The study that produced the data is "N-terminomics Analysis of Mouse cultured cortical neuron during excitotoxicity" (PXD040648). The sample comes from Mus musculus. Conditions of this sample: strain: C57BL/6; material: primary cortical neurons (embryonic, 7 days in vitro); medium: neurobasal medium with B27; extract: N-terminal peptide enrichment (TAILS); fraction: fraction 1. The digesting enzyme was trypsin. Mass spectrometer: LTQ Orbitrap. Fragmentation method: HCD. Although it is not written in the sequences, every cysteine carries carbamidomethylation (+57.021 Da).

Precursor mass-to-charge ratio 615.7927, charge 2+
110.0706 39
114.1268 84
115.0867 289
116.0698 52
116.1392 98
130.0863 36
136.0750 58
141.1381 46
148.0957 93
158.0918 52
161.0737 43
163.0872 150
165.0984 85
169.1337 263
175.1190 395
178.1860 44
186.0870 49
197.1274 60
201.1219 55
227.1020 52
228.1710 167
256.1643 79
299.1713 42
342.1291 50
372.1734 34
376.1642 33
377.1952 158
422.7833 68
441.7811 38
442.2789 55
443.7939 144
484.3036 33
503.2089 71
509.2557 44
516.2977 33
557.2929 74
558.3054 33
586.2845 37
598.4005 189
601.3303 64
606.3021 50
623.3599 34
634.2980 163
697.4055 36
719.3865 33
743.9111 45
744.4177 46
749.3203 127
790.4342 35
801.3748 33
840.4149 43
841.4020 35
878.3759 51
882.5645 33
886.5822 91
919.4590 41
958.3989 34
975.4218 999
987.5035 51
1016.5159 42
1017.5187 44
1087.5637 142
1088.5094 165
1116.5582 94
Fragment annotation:
975.4218 → y9+
175.1190 → y1+
115.0867 → a1+
228.1710 → a2+
1088.5094 → y10+
634.2980 → y6+
377.1952 → y3+
749.3203 → y7+
256.1643 → b2+
227.1020 → int. PE
158.0918 → y1-NH3+
878.3759 → y8+
342.1291 → int. PED
958.3989 → y9-NH3+
Leading candidate: [Dimethyl]-NIPEDAADMAR
Conf.: probable, 90%
Also possible: none found
Modifications: dimethylation on the N-terminus | Formula: C50H83N15O19S | Mass error: -0.2 ppm | Explained intensity: 47% | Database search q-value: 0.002 | Precursor neutral mass: 1229.571 Da | Order taken from the database: A6-D8, M9-A10